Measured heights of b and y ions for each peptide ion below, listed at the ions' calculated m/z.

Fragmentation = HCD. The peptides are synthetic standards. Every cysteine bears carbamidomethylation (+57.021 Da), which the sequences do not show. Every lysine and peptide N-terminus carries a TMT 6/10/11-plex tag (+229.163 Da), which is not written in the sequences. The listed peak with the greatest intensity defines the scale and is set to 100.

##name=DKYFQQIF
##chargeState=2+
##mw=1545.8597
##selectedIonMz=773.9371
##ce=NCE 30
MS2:
(166.086, 3)(y1) (279.170, 2)(y2) (345.197, 9)(b1) (407.229, 1)(y3) (506.797, 8)(b4++)
(570.826, 24)(b5++) (634.856, 100)(b6++) (691.398, 52)(b7++) (702.455, 2)(b2) (865.518, 2)(b3)
(1012.587, 3)(b4) (1140.645, 4)(b5) (1202.677, 2)(y7) (1268.704, 2)(b6)

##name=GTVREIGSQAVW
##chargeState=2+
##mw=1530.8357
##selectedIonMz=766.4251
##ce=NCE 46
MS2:
(205.097, 73)(y1) (287.192, 32)(b1) (304.166, 11)(y2) (388.239, 95)(b2) (443.271, 16)(b6++)
(471.782, 14)(b7++) (487.308, 100)(b3) (515.298, 32)(b8++) (579.327, 70)(b9++) (614.846, 5)(b10++)
(643.409, 19)(b4) (772.451, 14)(b5) (885.536, 3)(b6) (942.557, 11)(b7) (1029.589, 32)(b8)
(1157.648, 22)(b9)

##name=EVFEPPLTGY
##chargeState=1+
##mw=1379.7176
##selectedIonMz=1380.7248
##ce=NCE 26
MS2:
(359.213, 4)(b1) (458.281, 8)(b2) (550.287, 2)(y5) (605.350, 14)(b3) (647.340, 81)(y6)
(734.392, 100)(b4) (776.383, 2)(y7) (831.445, 16)(b5) (923.451, 1)(y8) (928.498, 1)(b6)
(1041.582, 14)(b7) (1142.630, 19)(b8) (1199.651, 5)(b9)

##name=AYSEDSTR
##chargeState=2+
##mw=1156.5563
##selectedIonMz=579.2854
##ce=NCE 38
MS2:
(175.119, 47)(y1) (276.167, 7)(y2) (301.207, 23)(b1) (363.199, 100)(y3) (464.271, 16)(b2)
(478.226, 16)(y4) (551.303, 12)(b3) (607.268, 4)(y5) (680.345, 18)(b4) (694.300, 10)(y6)
(795.372, 83)(b5) (857.364, 17)(y7) (882.404, 10)(b6) (983.452, 12)(b7)

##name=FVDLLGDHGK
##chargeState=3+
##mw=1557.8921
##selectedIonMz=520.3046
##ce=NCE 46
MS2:
(285.682, 15)(y3++) (343.195, 1)(y4++) (371.706, 2)(y5++) (376.276, 9)(y1) (377.239, 22)(b1)
(428.248, 1)(y6++) (433.297, 68)(y2) (476.307, 13)(b2) (570.356, 12)(y3) (591.334, 100)(b3)
(685.383, 2)(y4) (704.418, 20)(b4) (742.405, 6)(y5) (817.502, 3)(b5) (855.489, 2)(y6)
(874.524, 2)(b6) (989.551, 5)(b7)

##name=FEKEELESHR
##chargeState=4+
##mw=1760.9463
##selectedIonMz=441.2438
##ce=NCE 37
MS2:
(156.593, 11)(y2++) (175.119, 47)(y1) (200.109, 9)(y3++) (264.630, 1)(y4++) (312.178, 16)(y2)
(321.172, 2)(y5++) (377.239, 24)(b1) (399.210, 62)(y3) (432.273, 76)(b3++) (450.215, 3)(y7++)
(496.794, 94)(b4++) (506.281, 14)(b2) (528.253, 51)(y4) (561.316, 100)(b5++) (617.858, 8)(b6++)
(641.337, 12)(y5) (682.379, 3)(b7++) (770.379, 3)(y6)

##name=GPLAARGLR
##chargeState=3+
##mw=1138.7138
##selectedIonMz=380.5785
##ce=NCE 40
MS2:
(175.119, 59)(y1) (286.685, 1)(y5++) (287.192, 100)(b1) (322.204, 3)(y6++) (345.224, 19)(y3)
(378.746, 2)(y7++) (384.244, 11)(b2) (398.256, 6)(b6++) (426.766, 3)(b7++) (427.272, 9)(y8++)
(497.328, 29)(b3) (568.366, 13)(b4) (639.403, 3)(b5) (643.400, 3)(y6) (756.484, 1)(y7)

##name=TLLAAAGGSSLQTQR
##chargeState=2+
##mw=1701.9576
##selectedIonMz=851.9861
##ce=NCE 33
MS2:
(175.119, 34)(y1) (303.178, 7)(y2) (331.218, 80)(b1) (404.225, 9)(y3) (444.302, 100)(b2)
(532.284, 6)(y4) (557.386, 96)(b3) (628.423, 84)(b4) (645.368, 5)(y5) (699.460, 57)(b5)
(732.400, 7)(y6) (770.497, 36)(b6) (819.432, 11)(y7) (827.519, 15)(b7) (876.453, 11)(y8)
(884.540, 8)(b8) (933.475, 44)(y9) (971.572, 8)(b9) (1004.512, 44)(y10) (1058.604, 9)(b10)
(1075.549, 52)(y11) (1146.586, 68)(y12) (1171.688, 5)(b11) (1259.670, 35)(y13) (1299.747, 6)(b12)
(1372.754, 22)(y14) (1528.853, 3)(b14)

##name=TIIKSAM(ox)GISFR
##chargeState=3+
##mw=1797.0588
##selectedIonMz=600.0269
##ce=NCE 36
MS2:
(175.119, 100)(y1) (322.187, 15)(y2) (331.218, 43)(b1) (409.219, 12)(y3) (444.302, 33)(b2)
(457.826, 39)(b4++) (501.342, 33)(b5++) (522.303, 5)(y4) (536.860, 50)(b6++) (557.386, 24)(b3)
(610.378, 14)(b7++) (621.347, 6)(y9++) (638.889, 36)(b8++) (677.889, 7)(y10++) (695.431, 16)(b9++)
(726.360, 3)(y6) (734.431, 15)(y11++) (738.947, 15)(b10++) (797.397, 3)(y7) (812.481, 15)(b11++)
(884.429, 5)(y8)

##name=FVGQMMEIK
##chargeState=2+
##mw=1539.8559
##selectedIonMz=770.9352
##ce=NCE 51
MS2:
(376.276, 27)(y1) (377.239, 100)(b1) (476.307, 25)(b2) (489.360, 10)(y2) (533.328, 32)(b3)
(618.402, 3)(y3) (661.387, 40)(b4) (749.443, 2)(y4) (792.428, 9)(b5) (923.468, 2)(b6)

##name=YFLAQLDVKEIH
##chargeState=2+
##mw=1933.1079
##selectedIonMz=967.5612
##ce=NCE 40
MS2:
(156.077, 39)(y1) (269.161, 10)(y2) (393.234, 100)(b1) (540.302, 82)(b2) (653.386, 59)(b3)
(724.423, 47)(b4) (755.461, 21)(y4) (768.963, 17)(b9++) (833.484, 25)(b10++) (852.482, 43)(b5)
(854.530, 17)(y5) (965.566, 10)(b6) (969.557, 8)(y6) (1080.593, 41)(b7) (1179.661, 15)(b8)
(1281.736, 10)(y9)